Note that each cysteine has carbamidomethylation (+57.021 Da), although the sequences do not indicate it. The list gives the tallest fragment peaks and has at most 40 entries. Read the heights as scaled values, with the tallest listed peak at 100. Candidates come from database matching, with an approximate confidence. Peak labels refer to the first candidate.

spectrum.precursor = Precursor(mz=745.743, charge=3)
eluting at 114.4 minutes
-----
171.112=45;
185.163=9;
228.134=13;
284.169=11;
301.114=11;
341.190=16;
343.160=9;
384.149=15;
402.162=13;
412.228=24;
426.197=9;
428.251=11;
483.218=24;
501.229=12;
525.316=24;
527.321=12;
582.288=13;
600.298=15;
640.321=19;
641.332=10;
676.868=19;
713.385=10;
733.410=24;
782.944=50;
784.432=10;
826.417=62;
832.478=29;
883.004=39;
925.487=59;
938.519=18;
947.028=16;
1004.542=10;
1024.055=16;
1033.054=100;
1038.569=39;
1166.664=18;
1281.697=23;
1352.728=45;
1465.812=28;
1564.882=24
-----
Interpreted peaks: 284.169 -> y2 | 341.190 -> y3 | 412.228 -> y4 | 525.316 -> y5 | 826.417 -> y7 | 925.487 -> y8 | 1038.569 -> y9 | 1166.664 -> y10 | 1281.697 -> y11 | 1352.728 -> y12 | 676.868 -> y12^2 | 1465.812 -> y13 | 733.410 -> y13^2 | 1564.882 -> y14 | 782.944 -> y14^2 | 832.478 -> y15^2 | 883.004 -> y16^2 | 947.028 -> y17^2 | 1004.542 -> y18^2 | 1033.054 -> y19^2 | 171.112 -> b2 | 228.134 -> b3 | 343.160 -> b4 | 938.519 -> y17-NH3^2 | 1024.055 -> y19-H2O^2 | 301.114 -> internal GDQ | 402.162 -> internal GDQT | 428.251 -> internal QTVV
Peptide: GIGDQTVVIADKIVWDIAGHK
Confidence: 0.99
Share of listed intensity explained: 84% | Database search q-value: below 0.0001 | Taxon: Bacillus atrophaeus | Precursor neutral mass: 2234.207 Da

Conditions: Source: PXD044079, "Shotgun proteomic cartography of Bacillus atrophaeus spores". The sample derives from Bacillus atrophaeus ATCC 9372. Sample details: strain: ATCC 9372; material: spores; extract: SDS-PAGE single band, trypsin digest. Protease: trypsin. The experiment used Q Exactive HF as its mass spectrometer.